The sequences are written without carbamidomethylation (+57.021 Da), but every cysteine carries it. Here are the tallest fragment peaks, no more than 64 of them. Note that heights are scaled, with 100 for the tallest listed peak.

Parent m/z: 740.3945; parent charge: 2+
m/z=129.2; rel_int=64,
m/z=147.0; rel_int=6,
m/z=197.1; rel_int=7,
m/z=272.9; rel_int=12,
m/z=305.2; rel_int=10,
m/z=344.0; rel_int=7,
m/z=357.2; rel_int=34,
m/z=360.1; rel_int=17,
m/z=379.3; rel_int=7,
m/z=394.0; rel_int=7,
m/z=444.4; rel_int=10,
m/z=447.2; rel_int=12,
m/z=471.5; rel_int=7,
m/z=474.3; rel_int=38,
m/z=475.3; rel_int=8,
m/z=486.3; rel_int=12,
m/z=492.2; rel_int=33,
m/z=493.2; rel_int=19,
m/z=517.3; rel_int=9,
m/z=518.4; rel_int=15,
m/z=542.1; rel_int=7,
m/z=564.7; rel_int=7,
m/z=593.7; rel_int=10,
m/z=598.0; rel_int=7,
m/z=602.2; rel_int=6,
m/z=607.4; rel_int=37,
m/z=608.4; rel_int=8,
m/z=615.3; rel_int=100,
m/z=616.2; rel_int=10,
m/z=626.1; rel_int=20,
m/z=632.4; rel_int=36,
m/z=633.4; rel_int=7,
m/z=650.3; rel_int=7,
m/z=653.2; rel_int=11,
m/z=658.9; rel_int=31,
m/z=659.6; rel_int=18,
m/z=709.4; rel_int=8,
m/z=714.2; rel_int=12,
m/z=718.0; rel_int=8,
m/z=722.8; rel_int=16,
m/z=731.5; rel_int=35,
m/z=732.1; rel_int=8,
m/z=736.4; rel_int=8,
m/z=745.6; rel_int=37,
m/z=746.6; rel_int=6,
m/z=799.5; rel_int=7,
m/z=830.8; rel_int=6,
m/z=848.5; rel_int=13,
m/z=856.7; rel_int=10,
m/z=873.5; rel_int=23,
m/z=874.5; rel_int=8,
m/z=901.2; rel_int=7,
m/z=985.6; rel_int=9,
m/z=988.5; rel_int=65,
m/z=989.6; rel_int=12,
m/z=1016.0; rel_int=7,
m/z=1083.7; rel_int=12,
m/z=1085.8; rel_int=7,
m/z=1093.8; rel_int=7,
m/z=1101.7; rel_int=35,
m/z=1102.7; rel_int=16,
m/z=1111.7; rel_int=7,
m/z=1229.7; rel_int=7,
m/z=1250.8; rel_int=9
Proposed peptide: YSKLDQINASNVK
Reliability: 99%
Modified residues: none
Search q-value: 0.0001
Peak assignments:
m/z=129.2; rel_int=64; ann=y1-H2O+,
m/z=147.0; rel_int=6; ann=y1+,
m/z=197.1; rel_int=7; ann=?,
m/z=272.9; rel_int=12; ann=?,
m/z=305.2; rel_int=10; ann=?,
m/z=344.0; rel_int=7; ann=?,
m/z=357.2; rel_int=34; ann=?,
m/z=360.1; rel_int=17; ann=y3+,
m/z=379.3; rel_int=7; ann=b3+,
m/z=394.0; rel_int=7; ann=?,
m/z=444.4; rel_int=10; ann=?,
m/z=447.2; rel_int=12; ann=y4+,
m/z=471.5; rel_int=7; ann=?,
m/z=474.3; rel_int=38; ann=b4-H2O+,
m/z=475.3; rel_int=8; ann=?,
m/z=486.3; rel_int=12; ann=?,
m/z=492.2; rel_int=33; ann=b4+,
m/z=493.2; rel_int=19; ann=?,
m/z=517.3; rel_int=9; ann=?,
m/z=518.4; rel_int=15; ann=y5+,
m/z=542.1; rel_int=7; ann=?,
m/z=564.7; rel_int=7; ann=?,
m/z=593.7; rel_int=10; ann=?,
m/z=598.0; rel_int=7; ann=?,
m/z=602.2; rel_int=6; ann=?,
m/z=607.4; rel_int=37; ann=b5+,
m/z=608.4; rel_int=8; ann=b5+ M+1,
m/z=615.3; rel_int=100; ann=y11++ or y6-NH3+,
m/z=616.2; rel_int=10; ann=?,
m/z=626.1; rel_int=20; ann=?,
m/z=632.4; rel_int=36; ann=y6+,
m/z=633.4; rel_int=7; ann=y6+ M+1,
m/z=650.3; rel_int=7; ann=?,
m/z=653.2; rel_int=11; ann=?,
m/z=658.9; rel_int=31; ann=y12++,
m/z=659.6; rel_int=18; ann=?,
m/z=709.4; rel_int=8; ann=?,
m/z=714.2; rel_int=12; ann=?,
m/z=718.0; rel_int=8; ann=?,
m/z=722.8; rel_int=16; ann=?,
m/z=731.5; rel_int=35; ann=precursor-H2O++,
m/z=732.1; rel_int=8; ann=?,
m/z=736.4; rel_int=8; ann=?,
m/z=745.6; rel_int=37; ann=y7+,
m/z=746.6; rel_int=6; ann=y7+ M+1,
m/z=799.5; rel_int=7; ann=?,
m/z=830.8; rel_int=6; ann=?,
m/z=848.5; rel_int=13; ann=b7+,
m/z=856.7; rel_int=10; ann=?,
m/z=873.5; rel_int=23; ann=y8+,
m/z=874.5; rel_int=8; ann=y8+ M+1,
m/z=901.2; rel_int=7; ann=?,
m/z=985.6; rel_int=9; ann=?,
m/z=988.5; rel_int=65; ann=y9+,
m/z=989.6; rel_int=12; ann=y9+ M+1,
m/z=1016.0; rel_int=7; ann=?,
m/z=1083.7; rel_int=12; ann=y10-H2O+,
m/z=1085.8; rel_int=7; ann=?,
m/z=1093.8; rel_int=7; ann=?,
m/z=1101.7; rel_int=35; ann=y10+,
m/z=1102.7; rel_int=16; ann=?,
m/z=1111.7; rel_int=7; ann=?,
m/z=1229.7; rel_int=7; ann=y11+,
m/z=1250.8; rel_int=9; ann=?

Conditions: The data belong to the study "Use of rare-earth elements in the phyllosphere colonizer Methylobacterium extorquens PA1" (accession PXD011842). The origin of the sample is Methylorubrum extorquens PA1. The sample: strain: PA1; material: bacterial cells; setting: in planta (Arabidopsis thaliana phyllosphere). The peptides result from digestion with trypsin. Instrument used: Orbitrap Fusion. Fragmentation used: HCD. The fragment scans are low resolution (about ±0.5 m/z).